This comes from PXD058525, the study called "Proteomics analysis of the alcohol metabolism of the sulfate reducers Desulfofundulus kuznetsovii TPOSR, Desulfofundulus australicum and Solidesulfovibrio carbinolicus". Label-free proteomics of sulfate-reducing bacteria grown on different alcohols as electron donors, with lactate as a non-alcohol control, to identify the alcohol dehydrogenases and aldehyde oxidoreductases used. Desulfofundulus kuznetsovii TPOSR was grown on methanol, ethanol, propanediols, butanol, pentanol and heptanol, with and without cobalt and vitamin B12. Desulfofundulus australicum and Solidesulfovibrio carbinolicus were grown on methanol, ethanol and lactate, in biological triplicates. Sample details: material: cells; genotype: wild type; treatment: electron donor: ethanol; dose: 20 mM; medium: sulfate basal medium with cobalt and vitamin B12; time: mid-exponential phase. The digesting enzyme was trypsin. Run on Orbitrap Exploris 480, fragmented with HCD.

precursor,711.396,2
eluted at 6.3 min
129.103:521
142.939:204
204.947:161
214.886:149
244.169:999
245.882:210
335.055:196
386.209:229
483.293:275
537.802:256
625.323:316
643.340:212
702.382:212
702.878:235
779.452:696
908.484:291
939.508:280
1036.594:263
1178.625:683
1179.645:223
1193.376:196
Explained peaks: 244.17 = y2 +PK | 483.29 = y5 +PAA | 779.45 = y8 +PQA | 908.48 = y9 +E | 1036.59 = y10 +K | 386.21 = b4 | 643.34 = b6 +KE | 939.51 = b9 +PQA | 1178.63 = b12 +PAA | 129.10 = y1-H2O | 625.32 = b6-H2O | 702.38 = parent-H2O 2+ | 702.88 = parent-NH3 2+
Top candidate: KAADKEPQAPAAPK (confidence 90%)
Modifications: none; Molecular formula: C62H104N18O20; Calculated monoisotopic mass: 1420.7674 Da; Share of listed intensity explained: 77%; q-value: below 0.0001; Protein match: Thioredoxin reductase (C3Y92_14245, A0A4P6HQA0); Protein positions: 11-24; Neutral mass: 1420.777 Da; Order not shown by the fragments: K1-D4, P7-A9, P10-A12, P13-K14